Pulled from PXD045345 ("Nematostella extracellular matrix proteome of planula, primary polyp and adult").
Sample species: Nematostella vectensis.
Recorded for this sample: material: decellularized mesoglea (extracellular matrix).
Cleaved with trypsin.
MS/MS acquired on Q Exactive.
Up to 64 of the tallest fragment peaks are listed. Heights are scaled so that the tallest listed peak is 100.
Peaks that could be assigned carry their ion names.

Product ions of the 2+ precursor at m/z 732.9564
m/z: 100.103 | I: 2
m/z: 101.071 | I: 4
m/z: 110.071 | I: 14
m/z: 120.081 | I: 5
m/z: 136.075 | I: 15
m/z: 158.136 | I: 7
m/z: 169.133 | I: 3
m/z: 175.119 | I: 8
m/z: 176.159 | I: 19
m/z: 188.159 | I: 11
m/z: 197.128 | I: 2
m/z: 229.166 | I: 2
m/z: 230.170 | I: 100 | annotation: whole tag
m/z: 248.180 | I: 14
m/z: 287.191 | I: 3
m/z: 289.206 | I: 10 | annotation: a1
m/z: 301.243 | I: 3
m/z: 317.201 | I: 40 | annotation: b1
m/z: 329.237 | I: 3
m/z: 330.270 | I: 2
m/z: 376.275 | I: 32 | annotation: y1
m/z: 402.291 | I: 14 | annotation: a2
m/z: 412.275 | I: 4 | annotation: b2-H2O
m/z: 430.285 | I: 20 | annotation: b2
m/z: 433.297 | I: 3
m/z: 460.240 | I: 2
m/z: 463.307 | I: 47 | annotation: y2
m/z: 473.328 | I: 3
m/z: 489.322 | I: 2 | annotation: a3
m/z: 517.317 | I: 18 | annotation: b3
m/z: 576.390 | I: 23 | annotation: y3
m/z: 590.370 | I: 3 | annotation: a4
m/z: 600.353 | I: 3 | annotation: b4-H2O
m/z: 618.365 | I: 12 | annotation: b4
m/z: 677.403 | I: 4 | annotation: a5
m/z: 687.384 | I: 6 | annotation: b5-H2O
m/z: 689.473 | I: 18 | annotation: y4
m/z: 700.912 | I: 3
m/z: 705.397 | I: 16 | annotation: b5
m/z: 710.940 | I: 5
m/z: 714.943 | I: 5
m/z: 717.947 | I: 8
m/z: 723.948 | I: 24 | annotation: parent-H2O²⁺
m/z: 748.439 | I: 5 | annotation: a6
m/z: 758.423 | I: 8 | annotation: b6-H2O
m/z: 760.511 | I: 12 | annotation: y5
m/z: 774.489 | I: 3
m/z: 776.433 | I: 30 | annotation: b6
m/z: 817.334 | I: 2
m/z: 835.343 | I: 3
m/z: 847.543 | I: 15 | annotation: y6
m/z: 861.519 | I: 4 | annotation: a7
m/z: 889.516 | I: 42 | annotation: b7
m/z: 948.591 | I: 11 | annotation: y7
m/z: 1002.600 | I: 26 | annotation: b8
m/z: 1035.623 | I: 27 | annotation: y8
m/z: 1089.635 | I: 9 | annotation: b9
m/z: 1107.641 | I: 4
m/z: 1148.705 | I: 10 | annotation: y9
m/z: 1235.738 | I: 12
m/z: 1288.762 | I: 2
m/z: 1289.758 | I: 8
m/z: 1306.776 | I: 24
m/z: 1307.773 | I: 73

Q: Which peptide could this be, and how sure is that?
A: (+229.16)-SISTSALISK(+229.16) (secure)

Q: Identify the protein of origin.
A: Large ribosomal subunit protein mL38 (NEMVEDRAFT_v1g128450, A7SR64), residues 163 to 172.

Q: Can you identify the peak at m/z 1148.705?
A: The ion y9 accounts for m/z 1148.705: the last 9 residues (ISTSALISK), charge 1+.

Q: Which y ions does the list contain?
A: y1, y2, y3, y4, y5, y6, y7, y8 and y9.

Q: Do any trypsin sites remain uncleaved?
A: No site was missed.